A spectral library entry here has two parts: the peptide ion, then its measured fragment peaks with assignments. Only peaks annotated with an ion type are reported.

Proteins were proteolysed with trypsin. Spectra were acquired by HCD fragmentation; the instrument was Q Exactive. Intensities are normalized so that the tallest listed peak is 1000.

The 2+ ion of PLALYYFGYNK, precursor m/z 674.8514
[120.08,581] imm F
[129.10,289] y(1)-H2O+
[130.09,100] y(1)-NH3+
[136.08,402] imm Y
[147.11,168] y(1)+
[183.15,1000] a(2)+
[211.14,609] b(2)+
[244.13,64] y(2)-NH3+
[261.16,164] y(2)+
[282.18,511] b(3)+
[348.19,81] int(ALY)
[368.16,63] int(YFG)
[481.24,149] y(4)+
[628.31,120] y(5)+
[791.36,96] y(6)+
[1138.55,57] y(9)+
Reliability: confident, 99%

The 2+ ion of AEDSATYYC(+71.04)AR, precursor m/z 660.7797
[102.06,262] imm E
[136.08,134] imm Y
[158.09,63] y(1)-NH3+
[173.09,1000] a(2)+
[175.07,64] int(DS-CO)
[175.12,271] y(1)+
[185.06,92] int(DS-H2O)
[201.09,657] b(2)+
[203.07,117] int(DS)
[217.08,38] int(ED-CO)
[227.07,94] int(ED-H2O)
[229.13,36] y(2)-NH3+
[237.12,87] int(TY-CO)
[245.08,109] int(ED)
[246.16,115] y(2)+
[256.09,171] int(DSA-H2O)
[265.12,32] int(TY)
[274.11,51] int(DSA)
[298.10,35] b(3)-H2O+
[299.14,39] int(YY-CO)
[314.10,116] int(EDS-H2O)
[316.11,210] b(3)+
[327.13,45] int(YY)
[332.11,33] int(EDS)
[338.12,39] int(YC(+71.04))
[385.14,107] b(4)-H2O+
[403.18,130] y(3)-NH3+
[420.20,267] y(3)+
[566.24,55] y(4)-NH3+
[583.27,474] y(4)+
[746.33,463] y(5)+
[847.38,521] y(6)+
[900.40,56] y(7)-H2O+
[918.41,220] y(7)+
[1005.45,212] y(8)+
[1120.48,158] y(9)+
Reliability: probable, 90%